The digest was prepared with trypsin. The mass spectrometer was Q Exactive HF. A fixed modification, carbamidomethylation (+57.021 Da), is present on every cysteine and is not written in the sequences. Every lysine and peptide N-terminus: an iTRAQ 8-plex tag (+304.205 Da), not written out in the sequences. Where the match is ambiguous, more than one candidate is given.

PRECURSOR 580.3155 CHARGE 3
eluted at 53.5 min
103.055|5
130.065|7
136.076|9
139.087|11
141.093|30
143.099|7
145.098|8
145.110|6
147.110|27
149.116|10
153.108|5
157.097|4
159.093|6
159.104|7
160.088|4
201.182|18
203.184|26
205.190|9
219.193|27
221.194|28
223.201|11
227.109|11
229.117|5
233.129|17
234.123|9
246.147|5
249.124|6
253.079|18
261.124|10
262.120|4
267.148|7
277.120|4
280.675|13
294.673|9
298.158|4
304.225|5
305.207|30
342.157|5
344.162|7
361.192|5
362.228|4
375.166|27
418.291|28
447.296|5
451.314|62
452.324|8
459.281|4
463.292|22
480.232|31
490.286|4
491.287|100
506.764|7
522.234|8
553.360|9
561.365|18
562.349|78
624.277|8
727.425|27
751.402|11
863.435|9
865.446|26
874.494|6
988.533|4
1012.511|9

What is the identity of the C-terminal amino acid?
K, that is, lysine.

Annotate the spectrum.
imm Y = 136.076, imm W = 159.093, PYN internal = 375.166, y1 = 451.314, a1 = 463.292, b1 = 491.287, PYNF internal = 522.234, y2-H2O = 562.349, y3 = 727.425, b3 = 751.402, b4 = 865.446, y4 = 874.494, y5 = 988.533, b5 = 1012.511

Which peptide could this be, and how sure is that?
* WPYNFFEK: secure

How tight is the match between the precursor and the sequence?
Expected m/z 580.3186; deviation -5.4 ppm.

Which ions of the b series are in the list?
b1, b3, b4 and b5.

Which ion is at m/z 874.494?
At m/z 874.494: y4, corresponding to the last 4 residues (FFEK), charge 1+.